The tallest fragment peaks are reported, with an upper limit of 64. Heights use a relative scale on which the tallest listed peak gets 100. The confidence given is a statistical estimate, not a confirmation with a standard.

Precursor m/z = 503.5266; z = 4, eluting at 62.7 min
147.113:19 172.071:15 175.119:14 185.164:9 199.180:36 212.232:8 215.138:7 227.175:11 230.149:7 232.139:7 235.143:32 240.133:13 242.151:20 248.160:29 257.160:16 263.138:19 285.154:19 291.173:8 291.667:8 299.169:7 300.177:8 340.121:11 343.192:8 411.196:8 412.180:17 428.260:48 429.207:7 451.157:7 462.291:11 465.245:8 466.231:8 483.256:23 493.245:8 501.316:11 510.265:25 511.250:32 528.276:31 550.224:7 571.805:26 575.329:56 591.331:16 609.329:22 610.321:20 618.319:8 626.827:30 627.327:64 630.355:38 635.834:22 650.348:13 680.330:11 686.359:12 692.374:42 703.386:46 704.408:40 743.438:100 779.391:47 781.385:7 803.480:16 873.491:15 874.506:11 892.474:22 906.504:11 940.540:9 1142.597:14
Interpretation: QKGDVVLQSDHVIETLTK isolated at M+1 [high]
Mods: none | Protein match: Unconventional myosin-Ic (MYO1C, O00159) | Residues: 988-1005 | Precursor neutral mass: 2010.077 Da (M+1 peak) | Order not fixed by the main ion series: Q1-K2, G3-D4, S9-D10, T15-L16
Labelled peaks: [(147.113, "y1"), (215.138, "internal TL"), (230.149, "y2-H2O"), (240.133, "b2-NH3"), (242.151, "internal LQ"), (248.160, "y2"), (257.160, "b2"), (340.121, "internal SDH"), (411.196, "b4-H2O"), (412.180, "b4-NH3"), (429.207, "b4"), (462.291, "y4"), (465.245, "internal DHVI"), (510.265, "b5-H2O"), (511.250, "b5-NH3"), (528.276, "b5"), (571.805, "y10^2"), (591.331, "y5"), (609.329, "b6-H2O"), (610.321, "b6-NH3"), (626.827, "y11-H2O^2"), (627.327, "y11-NH3^2"), (635.834, "y11^2"), (692.374, "y12^2"), (704.408, "y6"), (803.480, "y7"), (940.540, "y8"), (1142.597, "y10")]

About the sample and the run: The origin of the sample is Homo sapiens. Sample details: material: lung tissue; clinical group: lung adenocarcinoma tumor; method: nanoLC-MS/MS, Q Exactive Plus, data-dependent, label-free. Cleavage enzyme: trypsin. The fragmentation method was HCD.